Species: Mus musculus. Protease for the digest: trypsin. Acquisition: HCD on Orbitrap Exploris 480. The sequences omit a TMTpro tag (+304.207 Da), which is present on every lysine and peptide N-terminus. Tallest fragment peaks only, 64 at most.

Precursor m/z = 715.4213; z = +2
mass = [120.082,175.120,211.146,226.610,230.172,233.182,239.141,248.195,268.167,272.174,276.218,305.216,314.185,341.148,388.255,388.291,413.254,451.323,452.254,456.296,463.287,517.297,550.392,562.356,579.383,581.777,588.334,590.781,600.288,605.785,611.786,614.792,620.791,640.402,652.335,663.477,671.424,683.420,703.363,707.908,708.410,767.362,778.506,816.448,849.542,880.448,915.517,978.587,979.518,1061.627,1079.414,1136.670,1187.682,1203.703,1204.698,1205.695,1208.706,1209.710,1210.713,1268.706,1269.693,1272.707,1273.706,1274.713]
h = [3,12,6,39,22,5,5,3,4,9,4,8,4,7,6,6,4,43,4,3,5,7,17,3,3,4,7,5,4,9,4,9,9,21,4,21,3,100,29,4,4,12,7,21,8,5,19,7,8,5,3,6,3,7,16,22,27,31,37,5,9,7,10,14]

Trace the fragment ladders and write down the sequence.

Precursor m/z 715.4213 at 2+ works out to 1428.828 Da neutral mass.

y-ion ladder, read starting at the C-terminus, from H2O plus a proton (19.018):
y1 451.323: +432.305 = K(+304.21)
y2 550.392: +99.069 = V
y3 663.477: +113.085 = L/I
y4 778.506: +115.029 = D
y5 849.542: +71.036 = A
y6 978.587: +129.045 = E
From the end of the y ladder to the whole peptide (MH+): 451.25 = M(+15.99) with the terminal +304.21

We read the b series from the N-terminus, starting from a proton (1.007):
b1 452.254: +451.247 = M(+15.99) with the terminal +304.21
b3 652.335: +200.081 = a gap that may be A + E, or C + P (this step gives no order)
b4 767.362: +115.027 = D
b5 880.448: +113.086 = L/I
b6 979.518: +99.070 = V
From the last b ion up to MH+ less water: 432.31 = K(+304.21)

The matching sequence is M[Oxidation]EADLVK, which has a calculated mass of 1428.814 Da. Caveat: nothing in these steps tells L from I.

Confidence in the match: 0.99
Ions assigned: precursor-CH4SO 2+ at 683.420, y1 at 451.323, b4-CH4SO at 703.363, b5-CH4SO at 816.448, y3 at 663.477, b6-CH4SO at 915.517, y2 at 550.392, b4 at 767.362, tag ion at 305.216, y5 at 849.542, b6 at 979.518, b3-CH4SO at 588.334, y4 at 778.506, b2-CH4SO at 517.297, y6 at 978.587, b5 at 880.448, b3 at 652.335, b1 at 452.254